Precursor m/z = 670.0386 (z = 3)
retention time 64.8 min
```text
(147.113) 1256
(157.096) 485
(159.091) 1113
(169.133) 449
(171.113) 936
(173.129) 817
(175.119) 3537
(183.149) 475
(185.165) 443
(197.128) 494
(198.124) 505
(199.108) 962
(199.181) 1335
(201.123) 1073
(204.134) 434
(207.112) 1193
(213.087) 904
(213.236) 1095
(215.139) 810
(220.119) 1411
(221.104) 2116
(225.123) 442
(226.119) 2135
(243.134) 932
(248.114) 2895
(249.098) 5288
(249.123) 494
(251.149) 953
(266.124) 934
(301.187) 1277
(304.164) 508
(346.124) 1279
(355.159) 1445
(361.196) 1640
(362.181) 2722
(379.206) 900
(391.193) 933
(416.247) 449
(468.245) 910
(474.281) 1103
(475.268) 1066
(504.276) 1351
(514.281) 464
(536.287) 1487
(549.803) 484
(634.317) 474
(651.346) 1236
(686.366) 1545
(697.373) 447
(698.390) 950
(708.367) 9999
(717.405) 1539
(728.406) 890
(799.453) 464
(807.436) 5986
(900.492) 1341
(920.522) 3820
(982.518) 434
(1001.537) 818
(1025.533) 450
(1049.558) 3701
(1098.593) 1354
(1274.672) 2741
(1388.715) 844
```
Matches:
* QHLLKNPQELVGFLSER	almost certain
Modified residues: none
Calculated mass: 2007.0902 Da
Precursor mass error: +1.9 ppm
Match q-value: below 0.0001
Organism: Dreissena polymorpha
Residues whose order the peaks leave open: Q1-H2, L4-K5
Assigned peaks: 157.096 -> int(VG), 173.129 -> int(LS-CO), 175.119 -> y1, 198.124 -> int(PQ-CO), 201.123 -> int(LS), 215.139 -> int(EL-CO), 225.123 -> int(EL-H2O), 226.119 -> int(PQ), 243.134 -> int(EL), 248.114 -> b2-H2O, 249.098 -> b2-NH3, 251.149 -> int(HL), 266.124 -> b2, 304.164 -> y2, 355.159 -> int(PQE), 361.196 -> b3-H2O, 362.181 -> b3-NH3, 379.206 -> b3, 391.193 -> y3, 416.247 -> b7++, 468.245 -> int(PQEL), 474.281 -> b4-H2O, 475.268 -> b4-NH3, 504.276 -> y4, 536.287 -> b9-NH3++, 634.317 -> y5-NH3, 651.346 -> y5, 708.367 -> y6, 717.405 -> b6-NH3, 807.436 -> y7, 920.522 -> y8, 1049.558 -> y9, 1274.672 -> y11, 1388.715 -> y12

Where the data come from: This one is from Dreissena polymorpha. Proteins were cut into peptides with trypsin. MS used: Q Exactive HF.